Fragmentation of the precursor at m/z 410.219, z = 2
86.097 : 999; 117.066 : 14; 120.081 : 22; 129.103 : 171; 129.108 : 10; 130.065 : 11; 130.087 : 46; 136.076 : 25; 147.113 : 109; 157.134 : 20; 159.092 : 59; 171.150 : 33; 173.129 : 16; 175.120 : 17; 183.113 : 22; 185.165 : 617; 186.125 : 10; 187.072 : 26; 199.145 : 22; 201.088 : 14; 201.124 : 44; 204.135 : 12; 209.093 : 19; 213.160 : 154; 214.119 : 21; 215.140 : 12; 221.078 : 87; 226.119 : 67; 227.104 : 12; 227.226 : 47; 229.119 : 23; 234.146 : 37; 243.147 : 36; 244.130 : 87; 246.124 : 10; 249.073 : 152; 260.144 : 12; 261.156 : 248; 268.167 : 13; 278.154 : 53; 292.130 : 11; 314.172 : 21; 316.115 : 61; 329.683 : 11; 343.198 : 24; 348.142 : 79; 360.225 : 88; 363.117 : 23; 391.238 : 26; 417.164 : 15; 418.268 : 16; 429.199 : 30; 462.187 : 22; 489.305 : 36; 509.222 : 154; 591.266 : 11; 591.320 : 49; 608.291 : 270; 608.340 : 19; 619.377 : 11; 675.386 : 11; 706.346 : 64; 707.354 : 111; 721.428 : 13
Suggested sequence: LDAELMK
Certainty: weak
Alternatives: IDAELMK (weak)
Mass alone cannot separate the I and L versions.
Assigned peaks under the best match:
| m/z | ion |
|---|---|
| 86.097 | immonium L/I |
| 129.103 | y1-H2O |
| 147.113 | y1 |
| 706.346 | y6 |
| 316.115 | internal DAE |
| 278.154 | y2 |
| 591.320 | y5 |
| 130.087 | y1-NH3 |
| 201.124 | a2 |
| 429.199 | b4 |
| 391.238 | y3 |
| 229.119 | b2 |
| 314.172 | internal AEL |
| 260.144 | y2-H2O |

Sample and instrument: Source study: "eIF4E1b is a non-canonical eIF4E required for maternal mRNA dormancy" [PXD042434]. Taxon: Danio rerio. The peptides come from proteins digested with trypsin. Fragmentation = HCD.